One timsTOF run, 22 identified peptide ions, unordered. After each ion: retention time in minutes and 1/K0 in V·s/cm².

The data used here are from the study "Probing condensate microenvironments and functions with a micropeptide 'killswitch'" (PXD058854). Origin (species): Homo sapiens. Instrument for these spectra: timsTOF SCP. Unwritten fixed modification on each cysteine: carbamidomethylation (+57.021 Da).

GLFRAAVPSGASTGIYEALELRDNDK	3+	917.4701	44.7	1.168
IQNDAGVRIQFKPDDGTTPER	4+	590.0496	27.6	0.869
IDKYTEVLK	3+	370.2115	21.6	0.723
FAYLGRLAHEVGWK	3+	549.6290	40.4	0.819
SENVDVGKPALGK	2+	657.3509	18.4	0.949
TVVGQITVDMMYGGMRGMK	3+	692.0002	47.4	0.954
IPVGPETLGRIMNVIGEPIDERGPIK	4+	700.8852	55.8	0.950
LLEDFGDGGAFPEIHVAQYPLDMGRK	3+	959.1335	50.2	1.046
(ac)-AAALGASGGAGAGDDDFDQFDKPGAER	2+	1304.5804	38.6	1.426
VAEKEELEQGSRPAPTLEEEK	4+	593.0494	20.2	0.914
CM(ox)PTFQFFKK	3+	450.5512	41.2	0.729
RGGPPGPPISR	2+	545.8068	15.5	0.857
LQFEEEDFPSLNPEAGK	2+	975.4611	43.7	1.160
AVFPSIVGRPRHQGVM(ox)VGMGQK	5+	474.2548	29.4	0.831
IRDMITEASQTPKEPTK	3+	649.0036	21.1	0.961
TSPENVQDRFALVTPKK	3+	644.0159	28.7	0.895
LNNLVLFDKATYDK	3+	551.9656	38.2	0.838
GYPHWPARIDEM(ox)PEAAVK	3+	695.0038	31.3	0.902
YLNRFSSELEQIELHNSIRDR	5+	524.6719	39.3	0.805
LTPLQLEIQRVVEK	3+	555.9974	45.6	0.820
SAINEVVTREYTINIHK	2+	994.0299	33.9	1.224
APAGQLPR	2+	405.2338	14.7	0.776